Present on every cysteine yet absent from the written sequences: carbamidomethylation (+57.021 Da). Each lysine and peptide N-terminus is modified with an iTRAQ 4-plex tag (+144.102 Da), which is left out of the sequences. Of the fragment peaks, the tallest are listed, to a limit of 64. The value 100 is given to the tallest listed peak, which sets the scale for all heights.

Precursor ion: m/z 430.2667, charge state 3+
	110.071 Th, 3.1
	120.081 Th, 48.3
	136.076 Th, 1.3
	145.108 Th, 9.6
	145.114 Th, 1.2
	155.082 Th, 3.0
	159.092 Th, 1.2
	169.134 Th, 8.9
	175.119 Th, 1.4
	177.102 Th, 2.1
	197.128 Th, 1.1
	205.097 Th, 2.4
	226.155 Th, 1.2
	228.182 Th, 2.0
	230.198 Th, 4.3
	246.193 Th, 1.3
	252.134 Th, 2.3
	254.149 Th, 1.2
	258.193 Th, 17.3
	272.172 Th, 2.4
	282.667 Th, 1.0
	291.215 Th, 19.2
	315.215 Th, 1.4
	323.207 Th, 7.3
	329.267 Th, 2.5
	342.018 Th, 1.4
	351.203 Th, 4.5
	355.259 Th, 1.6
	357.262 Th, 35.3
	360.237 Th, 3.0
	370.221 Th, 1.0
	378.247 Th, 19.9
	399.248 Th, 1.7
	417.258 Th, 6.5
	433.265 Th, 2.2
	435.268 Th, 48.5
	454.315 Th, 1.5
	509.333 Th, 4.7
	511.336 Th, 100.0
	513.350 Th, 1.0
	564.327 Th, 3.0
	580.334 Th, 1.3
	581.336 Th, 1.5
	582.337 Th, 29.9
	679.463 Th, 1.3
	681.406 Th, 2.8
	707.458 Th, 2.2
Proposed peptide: LVPGPVFGSK (almost certain)
Chemical formula: C56[13C]6H101N13[15N]2O14
Theoretical neutral mass: 1287.7794 Da
Mass error: -0.9 ppm
Share of listed intensity explained: 90%
Cleavages seen: 9 of 9
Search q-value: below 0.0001
Protein: Vesicular integral-membrane protein VIP36 (Lman2, Q9DBH5)
Species: Mus musculus
Neutral mass: 1287.778 Da
Order not shown by the fragments: none
Ion assignments:
	110.071 Th, 3.1 <unknown>
	120.081 Th, 48.3 <imm F>
	136.076 Th, 1.3 <unknown>
	145.108 Th, 9.6 <intact tag>
	145.114 Th, 1.2 <unknown>
	155.082 Th, 3.0 <PG internal>
	159.092 Th, 1.2 <unknown>
	169.134 Th, 8.9 <VP-CO internal>
	175.119 Th, 1.4 <unknown>
	177.102 Th, 2.1 <FG-CO internal>
	197.128 Th, 1.1 <VP internal>
	205.097 Th, 2.4 <FG internal>
	226.155 Th, 1.2 <unknown>
	228.182 Th, 2.0 <unknown>
	230.198 Th, 4.3 <a1>
	246.193 Th, 1.3 <unknown>
	252.134 Th, 2.3 <PGP internal>
	254.149 Th, 1.2 <VPG internal>
	258.193 Th, 17.3 <b1>
	272.172 Th, 2.4 <unknown>
	282.667 Th, 1.0 <y4-H2O++>
	291.215 Th, 19.2 <y1>
	315.215 Th, 1.4 <unknown>
	323.207 Th, 7.3 <unknown>
	329.267 Th, 2.5 <a2>
	342.018 Th, 1.4 <unknown>
	351.203 Th, 4.5 <VPGP internal>
	355.259 Th, 1.6 <unknown>
	357.262 Th, 35.3 <b2>
	360.237 Th, 3.0 <y2-H2O>
	370.221 Th, 1.0 <unknown>
	378.247 Th, 19.9 <y2>
	399.248 Th, 1.7 <unknown>
	417.258 Th, 6.5 <y3-H2O>
	433.265 Th, 2.2 <unknown>
	435.268 Th, 48.5 <y3>
	454.315 Th, 1.5 <b3>
	509.333 Th, 4.7 <unknown>
	511.336 Th, 100.0 <b4>
	513.350 Th, 1.0 <unknown>
	564.327 Th, 3.0 <y4-H2O>
	580.334 Th, 1.3 <unknown>
	581.336 Th, 1.5 <unknown>
	582.337 Th, 29.9 <y4>
	679.463 Th, 1.3 <a6>
	681.406 Th, 2.8 <y5>
	707.458 Th, 2.2 <b6>

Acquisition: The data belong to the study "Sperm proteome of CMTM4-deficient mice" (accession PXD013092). Organism(s): Mus musculus. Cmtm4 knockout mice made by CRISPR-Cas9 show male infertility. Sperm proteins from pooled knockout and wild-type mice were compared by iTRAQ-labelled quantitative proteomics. The sample: material: sperm; itraq mix: Cmtm4 knockout and wild type. The proteins were cleaved with trypsin. Instrument used: Q Exactive.